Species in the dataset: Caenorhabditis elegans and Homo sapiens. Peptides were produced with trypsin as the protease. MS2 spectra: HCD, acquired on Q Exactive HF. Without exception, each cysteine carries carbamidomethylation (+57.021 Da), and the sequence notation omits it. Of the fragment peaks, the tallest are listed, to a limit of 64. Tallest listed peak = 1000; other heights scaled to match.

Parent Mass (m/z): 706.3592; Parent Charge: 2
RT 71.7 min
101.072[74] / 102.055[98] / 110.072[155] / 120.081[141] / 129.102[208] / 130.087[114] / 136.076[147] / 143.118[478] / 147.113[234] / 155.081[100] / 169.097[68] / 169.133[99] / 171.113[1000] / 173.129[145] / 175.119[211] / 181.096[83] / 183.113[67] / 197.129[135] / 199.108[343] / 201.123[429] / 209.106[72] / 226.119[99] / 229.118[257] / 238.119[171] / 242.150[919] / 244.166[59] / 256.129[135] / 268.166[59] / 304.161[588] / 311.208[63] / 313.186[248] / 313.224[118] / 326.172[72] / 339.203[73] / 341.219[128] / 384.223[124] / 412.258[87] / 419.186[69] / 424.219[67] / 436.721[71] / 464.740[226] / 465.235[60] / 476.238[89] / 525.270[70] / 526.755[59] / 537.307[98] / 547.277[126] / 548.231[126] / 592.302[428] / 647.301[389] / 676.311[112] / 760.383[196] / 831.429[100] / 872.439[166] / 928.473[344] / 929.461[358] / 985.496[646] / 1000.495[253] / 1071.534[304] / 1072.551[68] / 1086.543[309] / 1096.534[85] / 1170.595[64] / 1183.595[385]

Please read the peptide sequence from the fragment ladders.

The precursor m/z of 706.3592 at charge 2+ translates to a neutral mass of 1410.704 Da.

Reading from the C-terminal end, the y series starts at water plus a proton (19.018):
y1 175.119: +156.101 = R
y2 304.161: +129.042 = E
y3 419.186: +115.025 = D
y4 548.231: +129.045 = E
y5 647.301: +99.070 = V
y6 760.383: +113.082 = L/I
y7 831.429: +71.046 = A
y8 928.473: +97.044 = P
y9 985.496: +57.023 = G
y10 1086.543: +101.047 = T
y11 1183.595: +97.052 = P
Gap from the last y ion to MH+: 228.12 = maybe D + L/I, or E + V; order not shown

b series, read from the N-terminus, starting from a proton (1.007):
b2 229.118: +228.111 = maybe D + L/I, or E + V, or M + P; order not shown
b3 326.172: +97.054 = P

Combined: <gap 228.111>PTGPALVEDER. These steps give only the mass of each gap. Any L could be I.

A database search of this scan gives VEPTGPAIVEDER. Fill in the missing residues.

228.111 = VE (calculated 228.111)
Total: 1410.699 Da calculated, 1410.704 Da from the precursor.

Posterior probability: 99%
Labelled peaks:
985.496  y9
304.161  y2
201.123  a2
592.302  y11++
647.301  y5
1183.595  y11
928.473  y8
1086.543  y10
229.118  b2
464.740  y8++
175.119  y1
760.383  y6
238.119  internal-PTG-H2O
256.129  internal-PTG
548.231  y4
831.429  y7
226.119  internal-GPA
102.055  immonium E
537.307  internal-PTGPAI
339.203  internal-GPAI
326.172  b3
419.186  y3
424.219  internal-PTGPA